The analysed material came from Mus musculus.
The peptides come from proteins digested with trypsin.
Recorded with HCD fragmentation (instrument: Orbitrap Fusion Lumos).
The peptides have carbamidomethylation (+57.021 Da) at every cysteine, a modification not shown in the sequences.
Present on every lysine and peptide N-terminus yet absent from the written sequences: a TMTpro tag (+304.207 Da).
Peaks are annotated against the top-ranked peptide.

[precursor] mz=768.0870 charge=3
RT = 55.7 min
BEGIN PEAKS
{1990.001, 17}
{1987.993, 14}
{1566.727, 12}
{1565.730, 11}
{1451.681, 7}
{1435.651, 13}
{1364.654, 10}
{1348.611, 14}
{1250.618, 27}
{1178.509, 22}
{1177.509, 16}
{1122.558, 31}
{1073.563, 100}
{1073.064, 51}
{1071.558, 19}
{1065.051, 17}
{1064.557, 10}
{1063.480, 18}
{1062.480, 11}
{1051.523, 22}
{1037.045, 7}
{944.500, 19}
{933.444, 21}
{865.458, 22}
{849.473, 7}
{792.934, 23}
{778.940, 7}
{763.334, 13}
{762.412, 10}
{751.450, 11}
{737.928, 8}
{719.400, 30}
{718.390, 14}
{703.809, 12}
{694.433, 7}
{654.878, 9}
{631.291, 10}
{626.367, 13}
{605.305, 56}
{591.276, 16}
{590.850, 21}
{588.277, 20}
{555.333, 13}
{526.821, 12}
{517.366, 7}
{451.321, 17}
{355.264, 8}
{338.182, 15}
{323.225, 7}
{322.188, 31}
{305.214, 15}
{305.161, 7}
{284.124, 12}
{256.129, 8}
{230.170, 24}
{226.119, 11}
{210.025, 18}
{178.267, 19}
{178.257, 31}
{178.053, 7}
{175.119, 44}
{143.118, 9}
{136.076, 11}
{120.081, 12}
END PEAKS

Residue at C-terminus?
Arginine [R].

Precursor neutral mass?
In daltons, 2301.239, from (m/z − 1.00728) × 3.

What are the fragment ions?
y1 at 175.119; y2 at 322.188; y3^2+ at 226.119; y5 at 605.305; y6 at 718.390; y7 at 865.458; y9 at 1051.523; y10 at 1122.558; y12 at 1250.618; y13 at 1364.654; y14 at 1451.681; y15 at 1565.730; b4^2+ at 526.821; b5^2+ at 555.333; b6^2+ at 590.850; b7^2+ at 626.367; b8^2+ at 654.878; b9^2+ at 719.400; b10^2+ at 792.934; b11^2+ at 849.473; y2-17 at 305.161; y5-17 at 588.277; precursor-17^3+ at 762.412; internal PGE at 284.124; imm F at 120.081; cleaved tag at 305.214; y15 M+1 at 1566.727

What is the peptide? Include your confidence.
KNSNGAAGEFLPGEFR 99%

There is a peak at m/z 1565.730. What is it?
The peak at m/z 1565.730 is the ion y15, which here means the last 15 residues (NSNGAAGEFLPGEFR), charge 1+.

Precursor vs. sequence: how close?
That is an error of +1.3 ppm, since the calculated m/z is 768.0860.

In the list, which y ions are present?
y1, y2, y3, y5, y6, y7, y9, y10, y12, y13, y14 and y15.

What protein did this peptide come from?
Ankyrin repeat domain-containing protein 1 (Ankrd1, Q9CR42), residues 14 to 29.